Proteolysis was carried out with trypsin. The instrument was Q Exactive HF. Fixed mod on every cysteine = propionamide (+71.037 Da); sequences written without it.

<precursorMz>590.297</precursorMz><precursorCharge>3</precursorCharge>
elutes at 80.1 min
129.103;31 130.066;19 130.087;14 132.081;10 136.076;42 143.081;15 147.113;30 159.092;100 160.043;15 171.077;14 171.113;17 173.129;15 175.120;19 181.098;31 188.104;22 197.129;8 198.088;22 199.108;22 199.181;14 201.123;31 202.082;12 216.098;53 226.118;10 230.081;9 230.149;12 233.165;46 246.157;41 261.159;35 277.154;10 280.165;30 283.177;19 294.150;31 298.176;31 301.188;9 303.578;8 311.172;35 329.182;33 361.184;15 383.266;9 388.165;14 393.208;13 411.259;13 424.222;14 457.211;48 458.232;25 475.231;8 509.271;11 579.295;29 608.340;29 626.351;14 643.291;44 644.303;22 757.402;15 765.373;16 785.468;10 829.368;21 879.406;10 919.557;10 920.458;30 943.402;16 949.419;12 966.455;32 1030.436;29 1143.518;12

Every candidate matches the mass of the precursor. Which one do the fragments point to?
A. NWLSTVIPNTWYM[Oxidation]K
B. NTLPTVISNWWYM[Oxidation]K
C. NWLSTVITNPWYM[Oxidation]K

Answer: B
The number of matched b and y ions is 4 for A, 11 for B and 4 for C.

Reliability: secure
Assigned peaks:
y1: 147.113
y2: 294.150
y3: 457.211
y4: 643.291
y5: 829.368
y6: 943.402
y7: 1030.436
y8: 1143.518
b2: 216.098
b3: 329.182
b6: 626.351
y1-H2O: 129.103
y1-NH3: 130.087
y2-CH4SO: 230.149
y4-CH4SO: 579.295
y5-CH4SO: 765.373
b2-H2O: 198.088
b3-H2O: 311.172
b5-H2O: 509.271
b6-H2O: 608.340
a2: 188.104
a3: 301.188
internal-PT-CO: 171.113
internal-TV-CO: 173.129
internal-PT-H2O: 181.098
internal-PT: 199.108
internal-TV: 201.123
internal-SN: 202.082
internal-PTV-H2O: 280.165
internal-PTV: 298.176
internal-LPTV: 411.259
Y immonium: 136.076
W immonium: 159.092